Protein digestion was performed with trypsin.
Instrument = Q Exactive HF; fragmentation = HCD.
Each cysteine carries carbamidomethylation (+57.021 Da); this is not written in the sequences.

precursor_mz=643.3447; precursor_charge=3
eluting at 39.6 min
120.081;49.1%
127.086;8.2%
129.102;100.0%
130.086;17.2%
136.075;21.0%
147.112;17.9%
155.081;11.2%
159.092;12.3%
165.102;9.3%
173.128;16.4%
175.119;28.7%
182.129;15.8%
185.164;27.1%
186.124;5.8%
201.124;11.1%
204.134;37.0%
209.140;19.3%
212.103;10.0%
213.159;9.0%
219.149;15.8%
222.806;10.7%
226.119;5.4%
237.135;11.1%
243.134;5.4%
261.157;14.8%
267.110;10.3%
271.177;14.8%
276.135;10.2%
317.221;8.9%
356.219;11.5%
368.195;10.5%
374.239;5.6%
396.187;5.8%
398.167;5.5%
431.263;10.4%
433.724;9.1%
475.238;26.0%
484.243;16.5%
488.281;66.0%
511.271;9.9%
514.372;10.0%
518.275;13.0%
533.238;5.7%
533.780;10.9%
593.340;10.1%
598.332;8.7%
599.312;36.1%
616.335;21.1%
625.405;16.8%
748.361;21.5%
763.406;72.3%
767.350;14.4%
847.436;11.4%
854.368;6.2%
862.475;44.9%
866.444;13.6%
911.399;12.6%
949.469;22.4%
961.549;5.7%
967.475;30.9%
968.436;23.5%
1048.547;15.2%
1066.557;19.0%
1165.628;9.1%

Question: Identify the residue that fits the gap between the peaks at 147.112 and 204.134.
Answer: Taking the difference yields 57.022, in agreement with glycine (G), residue mass 57.021.

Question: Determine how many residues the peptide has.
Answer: The peptide has 19 residues.

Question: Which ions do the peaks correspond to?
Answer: y1 = 147.112, y2 = 204.134, y3 = 317.221, y4 = 374.239, y5 = 431.263, y6 = 488.281, y7 = 616.335, y8 = 763.406, y9 = 862.475, y10 = 961.549, b5 = 593.340, b8 = 866.444, b8²⁺ = 433.724, b9 = 967.475, b9²⁺ = 484.243, b10 = 1066.557, b10²⁺ = 533.780, b11 = 1165.628, y1-H2O = 129.102, y1-NH3 = 130.086, y2-H2O = 186.124, y7-NH3 = 599.312, b9-H2O = 949.469, b9-H2O²⁺ = 475.238, b10-H2O = 1048.547, int(TV-CO) = 173.128, int(TV) = 201.124, int(HE) = 267.110, int(FQ) = 276.135, immonium F = 120.081

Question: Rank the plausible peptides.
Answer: VKHEVSGETVVFQGGGLGK (confidence 99%)